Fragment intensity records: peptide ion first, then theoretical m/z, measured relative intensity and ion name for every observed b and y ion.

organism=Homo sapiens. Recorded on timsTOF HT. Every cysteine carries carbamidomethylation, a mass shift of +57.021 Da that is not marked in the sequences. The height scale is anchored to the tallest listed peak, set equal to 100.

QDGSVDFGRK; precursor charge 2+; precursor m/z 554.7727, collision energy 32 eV
244.0928 4 b2+
301.1143 8 b3+
303.2139 12 y2+
360.2354 14 y3+
388.1463 8 b4+
487.2147 3 b5+
507.3038 37 y4+
602.2416 4 b6+
622.3307 100 y5+
721.3992 33 y6+
749.3101 4 b7+
806.3315 7 b8+
808.4312 11 y7+
865.4526 36 y8+
962.4326 4 b9+
980.4796 21 y9+

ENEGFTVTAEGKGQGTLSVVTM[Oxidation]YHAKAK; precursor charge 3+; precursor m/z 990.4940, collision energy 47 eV
430.1569 64 b4+
949.4261 45 b9+
965.4873 39 y8+
1097.0703 100 y21++
1146.6045 65 y22++
1163.6241 44 y10+
1299.1732 64 y25++

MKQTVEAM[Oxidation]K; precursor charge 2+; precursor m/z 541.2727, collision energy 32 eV
260.1427 88 b2+
294.1482 95 y2+
388.2013 46 b3+
494.2279 57 y4+
593.2963 100 y5+
694.3440 71 y6+
822.4026 52 y7+

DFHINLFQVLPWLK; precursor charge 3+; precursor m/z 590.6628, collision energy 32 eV
260.1969 8 y2+
272.1681 11 y4++
314.1479 5 b5++
328.7101 16 y5++
370.6899 7 b6++
400.1616 43 b3+
442.2737 5 y7++
444.2242 7 b7++
446.2762 13 y3+
508.2534 5 b8++
513.2456 17 b4+
543.3289 100 y4+
557.7877 4 b9++
627.2885 60 b5+
656.4130 46 y5+
740.3726 52 b6+
755.4814 23 y6+
883.5400 19 y7+
887.4410 24 b7+
1015.4996 19 b8+
1030.6084 4 y8+
1114.5680 10 b9+
1143.6925 3 y9+
1227.6521 4 b10+

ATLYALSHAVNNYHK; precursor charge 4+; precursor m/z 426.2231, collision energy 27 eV
447.2350 94 y3+
491.7463 47 y8++
535.2623 100 y9++
675.3209 37 y5+
845.4265 22 y7+
982.4854 27 y8+
1069.5173 31 y9+

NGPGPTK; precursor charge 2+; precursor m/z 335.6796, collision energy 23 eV
248.1605 20 y2+
345.2133 33 y3+
402.2347 100 y4+
499.2875 35 y5+
556.3090 78 y6+

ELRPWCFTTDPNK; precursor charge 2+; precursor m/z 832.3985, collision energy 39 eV
261.1557 48 y2+
358.2085 100 y3+
399.2350 54 b3+
473.2354 41 y4+
496.2878 23 b4+
574.2831 23 y5+
675.3308 38 y6+
989.4662 26 b7+
1090.5139 29 b8+
1168.5092 33 y9+
1265.5619 33 y10+
1306.5885 32 b10+
1517.6842 20 b12+

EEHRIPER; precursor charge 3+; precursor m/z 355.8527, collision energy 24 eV
335.7034 48 y5++
401.2143 67 y3+
404.2328 100 y6++
468.7541 35 y7++
514.2984 23 y4+
762.3893 20 b6+

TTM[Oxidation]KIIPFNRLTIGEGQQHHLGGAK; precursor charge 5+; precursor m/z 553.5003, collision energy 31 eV
332.1928 40 y4+
445.2769 28 y5+
478.2330 70 b4+
516.7703 100 y10++
581.2916 62 y11++
582.3358 52 y6+
591.3171 25 b5+
609.8024 39 y12++
704.4011 32 b6+
719.3947 58 y7+
982.0165 26 y18++
1030.5428 62 y19++
1309.1870 18 b24++

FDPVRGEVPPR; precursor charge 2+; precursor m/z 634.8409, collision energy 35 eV
468.2929 57 y4+
615.3250 45 b5+
654.3569 100 y6+
801.3890 35 b7+
810.4581 83 y7+
900.4574 35 b8+
1094.5629 37 b10+
1121.6062 32 y10+